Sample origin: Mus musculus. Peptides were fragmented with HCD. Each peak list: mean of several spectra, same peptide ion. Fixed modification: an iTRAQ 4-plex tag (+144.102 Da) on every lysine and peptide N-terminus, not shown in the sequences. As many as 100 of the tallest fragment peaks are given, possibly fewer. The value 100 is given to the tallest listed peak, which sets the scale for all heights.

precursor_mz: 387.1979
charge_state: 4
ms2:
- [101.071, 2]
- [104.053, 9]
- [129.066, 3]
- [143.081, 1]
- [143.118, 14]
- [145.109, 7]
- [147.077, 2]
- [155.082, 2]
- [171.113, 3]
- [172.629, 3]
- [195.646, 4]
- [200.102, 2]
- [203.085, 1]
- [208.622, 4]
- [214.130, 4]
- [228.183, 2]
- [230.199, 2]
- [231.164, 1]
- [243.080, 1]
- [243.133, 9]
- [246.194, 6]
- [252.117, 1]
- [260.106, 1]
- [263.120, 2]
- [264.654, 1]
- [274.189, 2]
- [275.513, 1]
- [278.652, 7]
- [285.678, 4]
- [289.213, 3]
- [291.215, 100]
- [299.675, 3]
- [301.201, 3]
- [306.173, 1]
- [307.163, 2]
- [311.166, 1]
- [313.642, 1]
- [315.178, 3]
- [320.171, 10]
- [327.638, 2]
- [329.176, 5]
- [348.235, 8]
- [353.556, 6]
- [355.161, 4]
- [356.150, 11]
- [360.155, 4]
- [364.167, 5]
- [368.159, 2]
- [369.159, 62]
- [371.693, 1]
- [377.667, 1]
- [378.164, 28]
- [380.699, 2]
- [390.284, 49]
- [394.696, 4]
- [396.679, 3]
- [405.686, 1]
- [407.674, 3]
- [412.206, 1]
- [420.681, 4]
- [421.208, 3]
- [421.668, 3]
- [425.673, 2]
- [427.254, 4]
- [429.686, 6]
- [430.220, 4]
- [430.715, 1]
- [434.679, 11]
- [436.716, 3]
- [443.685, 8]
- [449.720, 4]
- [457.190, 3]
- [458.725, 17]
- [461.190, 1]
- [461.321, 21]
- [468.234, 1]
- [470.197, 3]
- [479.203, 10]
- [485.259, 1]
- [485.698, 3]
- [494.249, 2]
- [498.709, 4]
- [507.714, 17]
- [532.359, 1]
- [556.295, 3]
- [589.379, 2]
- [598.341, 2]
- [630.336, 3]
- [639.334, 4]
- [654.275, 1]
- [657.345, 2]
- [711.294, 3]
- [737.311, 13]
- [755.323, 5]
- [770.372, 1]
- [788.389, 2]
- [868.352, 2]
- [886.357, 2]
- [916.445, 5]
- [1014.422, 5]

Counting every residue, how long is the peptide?
The peptide has 12 residues.

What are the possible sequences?
RGS(ph)ETMAGAAVK (firm, 99%)

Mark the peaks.
101.071 AG-CO internal, 104.053 imm(M), 129.066 AG internal, 143.081 AA internal, 143.118 AV-CO internal, 145.109 cleaved tag, 171.113 AV internal, 195.646 y2++, 200.102 AGA internal, 203.085 MA internal, 214.130 b3-H3PO4++, 231.164 y3++, 260.106 MAG internal, 263.120 b3++, 274.189 y1-NH3+, 278.652 b4-H3PO4++, 291.215 y1+, 327.638 b4++, 329.176 b5-H3PO4++, 369.159 b5-H2O++, 378.164 b5++, 390.284 y2+, 394.696 b6-H3PO4++, 427.254 b3-H3PO4+, 434.679 b6-H2O++, 443.685 b6++, 458.725 b8-H3PO4++, 461.321 y3+, 470.197 b7-H2O++, 479.203 b7++, 494.249 b9-H3PO4++, 498.709 b8-H2O++, 507.714 b8++, 532.359 y4+, 556.295 b4-H3PO4+, 589.379 y5+, 654.275 b4+, 657.345 b5-H3PO4+, 737.311 b5-H2O+, 755.323 b5+, 788.389 b6-H3PO4+, 868.352 b6-H2O+, 886.357 b6+, 916.445 b8-H3PO4+, 1014.422 b8+